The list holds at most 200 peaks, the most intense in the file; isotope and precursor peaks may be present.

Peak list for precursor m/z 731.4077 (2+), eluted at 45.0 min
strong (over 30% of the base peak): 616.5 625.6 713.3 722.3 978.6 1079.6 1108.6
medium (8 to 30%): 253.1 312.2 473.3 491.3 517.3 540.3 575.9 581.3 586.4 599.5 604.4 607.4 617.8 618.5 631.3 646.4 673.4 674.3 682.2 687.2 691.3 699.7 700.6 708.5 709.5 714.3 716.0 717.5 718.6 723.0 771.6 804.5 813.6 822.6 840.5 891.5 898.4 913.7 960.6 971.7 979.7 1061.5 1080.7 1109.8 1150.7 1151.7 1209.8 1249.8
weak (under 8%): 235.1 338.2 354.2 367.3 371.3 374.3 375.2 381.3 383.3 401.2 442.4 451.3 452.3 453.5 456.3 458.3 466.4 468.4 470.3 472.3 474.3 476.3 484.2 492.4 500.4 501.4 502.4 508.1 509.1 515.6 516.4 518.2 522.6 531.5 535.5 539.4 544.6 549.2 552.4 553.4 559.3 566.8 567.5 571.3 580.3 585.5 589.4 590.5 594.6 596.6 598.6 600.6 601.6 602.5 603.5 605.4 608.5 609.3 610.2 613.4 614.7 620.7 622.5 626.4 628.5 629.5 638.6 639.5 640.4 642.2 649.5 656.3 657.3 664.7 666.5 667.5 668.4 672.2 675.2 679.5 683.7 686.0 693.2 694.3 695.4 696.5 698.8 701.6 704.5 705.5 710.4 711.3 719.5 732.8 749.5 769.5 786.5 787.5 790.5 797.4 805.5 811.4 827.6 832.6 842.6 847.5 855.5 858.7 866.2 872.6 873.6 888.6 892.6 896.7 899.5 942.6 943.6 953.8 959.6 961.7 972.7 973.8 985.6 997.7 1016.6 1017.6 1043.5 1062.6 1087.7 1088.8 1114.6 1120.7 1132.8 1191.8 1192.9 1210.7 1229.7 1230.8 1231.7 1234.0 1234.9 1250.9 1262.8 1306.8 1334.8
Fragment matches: 253.1 y2, 354.2 y3, 491.3 y4, 604.4 y5, 717.5 y6, 804.5 y7, 891.5 y8, 978.6 y9, 1079.6 y10, 540.3 y10++, 1150.7 y11, 575.9 y11++, 1249.8 y12, 625.6 y12++, 682.2 y13++, 312.2 b3, 383.3 b4, 971.7 b10, 1108.6 b11, 1209.8 b12, 1306.8 b13, 473.3 y4-H2O, 586.4 y5-H2O, 786.5 y7-H2O, 960.6 y9-H2O, 1231.7 y12-H2O, 616.5 y12-H2O++, 466.4 b5-H2O, 640.4 b7-H2O, 840.5 b9-H2O, 1191.8 b12-H2O, 722.3 prec-H2O++, 492.4 y4 13C, 605.4 y5 13C, 805.5 y7 13C, 892.6 y8 13C, 961.7 y9-H2O 13C, 972.7 b10 13C, 979.7 y9 13C, 1080.7 y10 13C, 1109.8 b11 13C, 1151.7 y11 13C, 1210.7 b12 13C, 1250.9 y12 13C
Candidate peptides:
1. VIVATSSSLIHTPH | 50%
2. VLVATSSSLLHTPH | 50%
The sequence fits with Ile and with Leu.
Observed mass: 1460.801 Da

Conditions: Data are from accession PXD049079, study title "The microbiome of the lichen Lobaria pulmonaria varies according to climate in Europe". Conditions of this sample: organism: Lobaria pulmonaria; material: lichen thallus; extract: SDS-PAGE gel band tryptic digest. The proteins had been digested by trypsin. Fragment spectra were generated by CID and measured on LTQ Orbitrap Elite. Fragment masses are of low resolution, good to about 0.5 m/z.